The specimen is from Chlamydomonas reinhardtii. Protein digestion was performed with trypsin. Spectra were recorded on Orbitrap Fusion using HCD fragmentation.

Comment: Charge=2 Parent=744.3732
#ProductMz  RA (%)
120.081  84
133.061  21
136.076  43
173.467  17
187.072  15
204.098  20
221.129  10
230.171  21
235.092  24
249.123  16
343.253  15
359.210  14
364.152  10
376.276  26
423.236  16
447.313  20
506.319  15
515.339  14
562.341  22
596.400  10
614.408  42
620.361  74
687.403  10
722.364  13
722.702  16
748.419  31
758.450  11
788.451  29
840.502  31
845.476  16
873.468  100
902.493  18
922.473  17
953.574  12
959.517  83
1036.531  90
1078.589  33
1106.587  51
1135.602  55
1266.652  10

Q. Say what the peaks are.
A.
  235.09 y2 +TD
  343.25 b1 +(tmt)-L
  506.32 b2 +Y
  620.36 b3 +N
  788.45 b5 +PA
  845.48 b6 +G
  902.49 b7 +G
  959.52 b8 +G
  1106.59 b9 +F
  364.15 y3-H2O
  1078.59 a9
  120.08 imm F
  136.08 imm Y
  230.17 whole tag

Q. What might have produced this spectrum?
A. (tmt)-LYNPAGGGFFTD
ID confidence: firm, 99%

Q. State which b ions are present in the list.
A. b1, b2, b3, b5, b6, b7, b8 and b9.

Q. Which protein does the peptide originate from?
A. Pherophorin domain-containing protein (CHLRE_06g258800v5, A0A2K3DMI5), residues 950 to 961; number of other genes with the same peptide: 1.